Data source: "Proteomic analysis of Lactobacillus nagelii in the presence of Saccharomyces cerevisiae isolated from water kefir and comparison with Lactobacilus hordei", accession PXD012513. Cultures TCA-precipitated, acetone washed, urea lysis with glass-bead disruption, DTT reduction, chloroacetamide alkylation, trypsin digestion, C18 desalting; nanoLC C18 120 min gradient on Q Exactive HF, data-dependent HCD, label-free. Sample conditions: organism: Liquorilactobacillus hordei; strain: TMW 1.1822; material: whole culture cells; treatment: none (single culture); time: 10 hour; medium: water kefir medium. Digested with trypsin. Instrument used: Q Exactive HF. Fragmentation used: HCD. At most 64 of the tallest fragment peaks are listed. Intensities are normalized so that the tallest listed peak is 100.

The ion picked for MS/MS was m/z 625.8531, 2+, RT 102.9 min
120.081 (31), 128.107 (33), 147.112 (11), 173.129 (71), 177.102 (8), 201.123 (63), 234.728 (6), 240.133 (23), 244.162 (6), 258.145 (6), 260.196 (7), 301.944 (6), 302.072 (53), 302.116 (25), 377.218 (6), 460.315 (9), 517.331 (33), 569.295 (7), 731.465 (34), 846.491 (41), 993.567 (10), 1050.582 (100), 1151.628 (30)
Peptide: VTGFDTLGSLLK
Conf.: 99%
Mods: none
Chemical formula: C57H95N13O18
Theoretical neutral mass: 1249.6918 Da
Precursor error: -0.1 ppm
Explained intensity: 76%
Bond coverage: 9 of 11
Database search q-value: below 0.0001
Species: Liquorilactobacillus hordei
Precursor neutral mass: 1249.692 Da
Order not fixed by the main ion series: T6-L7, S9-L10
Explained peaks:
120.081 → imm. F
147.112 → y1
173.129 → a2
201.123 → b2
240.133 → b3-H2O
258.145 → b3
260.196 → y2
460.315 → y4
517.331 → y5
731.465 → y7
846.491 → y8
993.567 → y9
1050.582 → y10
1151.628 → y11